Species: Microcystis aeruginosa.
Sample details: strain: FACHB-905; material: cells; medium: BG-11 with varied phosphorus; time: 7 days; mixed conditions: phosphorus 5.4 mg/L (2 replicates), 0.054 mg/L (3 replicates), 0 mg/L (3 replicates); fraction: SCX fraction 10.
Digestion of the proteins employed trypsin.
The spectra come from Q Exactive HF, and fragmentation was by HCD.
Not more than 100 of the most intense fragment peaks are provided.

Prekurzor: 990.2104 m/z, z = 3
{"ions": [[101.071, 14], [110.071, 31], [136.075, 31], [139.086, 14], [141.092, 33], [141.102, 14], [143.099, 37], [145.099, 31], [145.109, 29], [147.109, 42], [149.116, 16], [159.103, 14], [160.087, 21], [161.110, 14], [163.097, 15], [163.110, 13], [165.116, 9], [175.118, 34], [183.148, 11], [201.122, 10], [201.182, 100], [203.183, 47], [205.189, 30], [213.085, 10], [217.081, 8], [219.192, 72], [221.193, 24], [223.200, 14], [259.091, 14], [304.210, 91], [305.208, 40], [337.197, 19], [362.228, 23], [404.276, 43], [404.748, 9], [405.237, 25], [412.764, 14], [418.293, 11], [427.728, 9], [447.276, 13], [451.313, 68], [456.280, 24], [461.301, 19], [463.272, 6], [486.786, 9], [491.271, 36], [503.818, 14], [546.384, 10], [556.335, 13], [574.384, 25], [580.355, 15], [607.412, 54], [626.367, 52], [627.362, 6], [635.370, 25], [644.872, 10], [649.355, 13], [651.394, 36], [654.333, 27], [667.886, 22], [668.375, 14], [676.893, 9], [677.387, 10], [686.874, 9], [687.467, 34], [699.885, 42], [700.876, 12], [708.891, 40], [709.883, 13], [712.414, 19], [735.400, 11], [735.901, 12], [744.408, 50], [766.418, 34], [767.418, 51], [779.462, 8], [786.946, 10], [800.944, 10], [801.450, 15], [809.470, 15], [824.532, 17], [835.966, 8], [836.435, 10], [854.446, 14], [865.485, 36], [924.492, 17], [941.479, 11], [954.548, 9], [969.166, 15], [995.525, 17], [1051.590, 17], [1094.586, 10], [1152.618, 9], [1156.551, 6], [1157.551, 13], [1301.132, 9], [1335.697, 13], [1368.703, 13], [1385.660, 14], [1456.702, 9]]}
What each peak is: 110.071 -> immonium H; 305.208 -> whole tag; 404.276 -> b1; 412.764 -> b5^2; 447.276 -> b6-18^2; 451.313 -> y1; 456.280 -> b6^2; 461.301 -> b2; 503.818 -> b7-18^2; 546.384 -> a3; 556.335 -> b8^2; 574.384 -> b3; 580.355 -> y2; 626.367 -> b10-18^2; 635.370 -> b10^2; 651.394 -> y3; 687.467 -> b4; 699.885 -> b11-18^2; 708.891 -> b11^2; 735.400 -> b12-18^2; 735.901 -> b12-18^2 M+1; 744.408 -> b12^2; 766.418 -> y4; 800.944 -> b13^2; 801.450 -> b13^2 M+1; 824.532 -> b5; 865.485 -> y5; 1051.590 -> y7; 1152.618 -> y8; 1368.703 -> y10
Hits:
* [+304.2054]-VGILHSLSGTM[+15.9949]AISETSVVDAEK[+304.2054] (confidence 99%)
PTMs: an iTRAQ 8-plex tag on the N-terminus, oxidation on M11 and an iTRAQ 8-plex tag on K23
Matched intensity: 35%
Bond coverage: 18 of 22
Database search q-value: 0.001
Residues the ladder does not order: L7-S8, G9-T10, S14-E15, S17-V18